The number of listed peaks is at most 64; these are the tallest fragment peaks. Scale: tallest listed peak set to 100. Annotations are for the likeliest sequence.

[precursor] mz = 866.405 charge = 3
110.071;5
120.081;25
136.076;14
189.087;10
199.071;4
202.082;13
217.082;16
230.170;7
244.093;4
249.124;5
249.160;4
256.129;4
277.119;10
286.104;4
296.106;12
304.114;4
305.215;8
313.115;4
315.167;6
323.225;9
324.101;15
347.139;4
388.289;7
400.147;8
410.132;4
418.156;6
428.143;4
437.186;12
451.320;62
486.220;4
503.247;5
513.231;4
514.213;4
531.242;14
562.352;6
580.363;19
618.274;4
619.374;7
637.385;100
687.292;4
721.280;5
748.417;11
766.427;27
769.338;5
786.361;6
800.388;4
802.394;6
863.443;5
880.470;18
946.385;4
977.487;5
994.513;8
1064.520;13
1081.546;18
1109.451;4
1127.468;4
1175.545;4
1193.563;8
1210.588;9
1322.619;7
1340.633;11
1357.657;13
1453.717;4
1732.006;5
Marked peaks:
ion	m/z
y1 +K[+304.2071]	451.320
y2 +E	580.363
y3 +G	637.385
y4 +E	766.427
y5 +N	880.470
y6 +N	994.513
y7 +S	1081.546
y8 +E	1210.588
y9 +F	1357.657
b2 +SE	217.082
b3 +S	304.114
b4 +N	418.156
b5 +L	531.242
b6 +S	618.274
b10	1127.468
y2-H2O	562.352
y3-H2O	619.374
y4-H2O	748.417
y5-NH3	863.443
y6-NH3	977.487
y7-NH3	1064.520
y8-NH3	1193.563
y9-NH3	1340.633
y10-NH3	1453.717
b2-H2O	199.071
b3-H2O	286.104
b4-H2O	400.147
b5-H2O	513.231
b5-NH3	514.213
b7-H2O	687.292
b8-H2O	786.361
b9-H2O	946.385
b10-H2O	1109.451
a2	189.087
a5	503.247
int SN	202.082
int NE	244.093
int FE-CO	249.124
int FE	277.119
int C[+57.0215]Y-CO	296.106
int SNL	315.167
int C[+57.0215]Y	324.101
int SVC[+57.0215]	347.139
int C[+57.0215]YI	437.186
F immonium	120.081
Y immonium	136.076
whole tag	305.215
Candidate peptides:
#1 SESNLSSVC[+57.0215]YIFESNNEGEK[+304.2071] (confident)
Molecular formula: C103[13C]7H170N26[15N]2O42S
Calculated monoisotopic mass: 2596.1924 Da
Intensity explained: 87%
Bond coverage: 15 of 19
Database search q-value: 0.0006
From protein: Adaptor protein, phosphotyrosine interacting with PH domain and leucine zipper 1 (Appl1, A0ABK0M7T7)

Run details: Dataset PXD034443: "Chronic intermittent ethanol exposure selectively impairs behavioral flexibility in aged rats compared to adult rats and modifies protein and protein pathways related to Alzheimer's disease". Taxon: Rattus norvegicus. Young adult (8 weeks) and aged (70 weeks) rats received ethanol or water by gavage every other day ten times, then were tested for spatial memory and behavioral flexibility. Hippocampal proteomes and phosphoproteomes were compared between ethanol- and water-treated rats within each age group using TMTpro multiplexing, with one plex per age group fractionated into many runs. The sample: material: hippocampus; time: young adult (8 weeks old at start); tmt mix: ethanol gavage and water gavage rats; fraction: 12. The peptides come from proteins digested with trypsin. Mass spectrometer: Q Exactive HF.